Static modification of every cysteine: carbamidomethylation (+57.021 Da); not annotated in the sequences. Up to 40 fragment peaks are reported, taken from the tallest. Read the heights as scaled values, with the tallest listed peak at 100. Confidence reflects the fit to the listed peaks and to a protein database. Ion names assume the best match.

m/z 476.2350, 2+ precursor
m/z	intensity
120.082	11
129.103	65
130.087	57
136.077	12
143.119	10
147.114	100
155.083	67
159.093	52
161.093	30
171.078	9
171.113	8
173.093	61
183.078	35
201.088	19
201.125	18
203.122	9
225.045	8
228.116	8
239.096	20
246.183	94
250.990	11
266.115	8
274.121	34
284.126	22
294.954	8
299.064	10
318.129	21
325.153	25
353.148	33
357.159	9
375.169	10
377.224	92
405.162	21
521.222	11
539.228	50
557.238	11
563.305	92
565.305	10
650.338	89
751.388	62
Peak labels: 129.103 [y1-H2O+], 130.087 [y1-NH3+], 147.114 [y1+], 159.093 [imm W], 173.093 [a2+], 183.078 [b2-H2O+], 201.088 [b2+], 246.183 [y2+], 274.121 [int SW], 284.126 [b3-H2O+], 318.129 [int WM], 357.159 [int TSW-H2O], 375.169 [int TSW], 377.224 [y3+], 405.162 [int SWM], 557.238 [b5-H2O+], 563.305 [y4+], 650.338 [y5+], 751.388 [y6+]
Likeliest peptide: EATSWMVK
Match confidence: high, 99%
Elemental formula: C42H66N10O13S | Monoisotopic mass: 950.4532 Da | Precursor mass error: +2.4 ppm | Explained intensity: 71% | Backbone bonds with an ion: 6 of 7 | Protein match: EP300-interacting inhibitor of differentiation 3 (EID3, Q8N140) | Position in protein: 157-164 | Species: Homo sapiens | Precursor neutral mass: 950.455 Da

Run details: The sample analysed here came from Homo sapiens. Enzymatic digestion was performed using trypsin. The technique used to fragment the peptides was HCD.